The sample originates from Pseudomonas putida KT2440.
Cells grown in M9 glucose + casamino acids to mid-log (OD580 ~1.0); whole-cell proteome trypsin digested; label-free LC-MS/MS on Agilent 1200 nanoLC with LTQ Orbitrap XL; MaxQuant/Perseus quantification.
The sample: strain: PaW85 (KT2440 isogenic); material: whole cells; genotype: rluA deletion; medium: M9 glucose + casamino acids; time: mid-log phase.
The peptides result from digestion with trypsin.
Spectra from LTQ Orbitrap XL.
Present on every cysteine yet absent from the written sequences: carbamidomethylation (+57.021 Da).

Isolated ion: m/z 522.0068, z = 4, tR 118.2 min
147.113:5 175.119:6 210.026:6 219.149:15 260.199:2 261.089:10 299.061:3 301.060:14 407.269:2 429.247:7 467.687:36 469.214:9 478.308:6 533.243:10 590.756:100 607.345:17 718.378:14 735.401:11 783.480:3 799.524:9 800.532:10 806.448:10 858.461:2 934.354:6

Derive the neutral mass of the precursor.
It comes to 2083.998 Da, via (m/z − 1.00728) × 4.

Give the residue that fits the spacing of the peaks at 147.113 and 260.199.
The separation is 113.086, consistent with leucine or isoleucine (L/I) at residue mass 113.084.

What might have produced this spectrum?
1. FVHDTHEAQDVAQEAFIK, probability 99%

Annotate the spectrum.
- 147.113: y1
- 260.199: y2
- 407.269: y3
- 478.308: y4
- 607.345: y5
- 735.401: y6
- 806.448: y7
- 469.214: b8 2+
- 533.243: b9 2+
- 590.756: b10 2+
- 718.378: y6-NH3
- 219.149: a2

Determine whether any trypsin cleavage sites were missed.
No missed cleavages.

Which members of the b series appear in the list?
b8, b9 and b10.

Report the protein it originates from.
RNA polymerase sigma factor (rpoE, Q88MZ1), residues 40 to 57.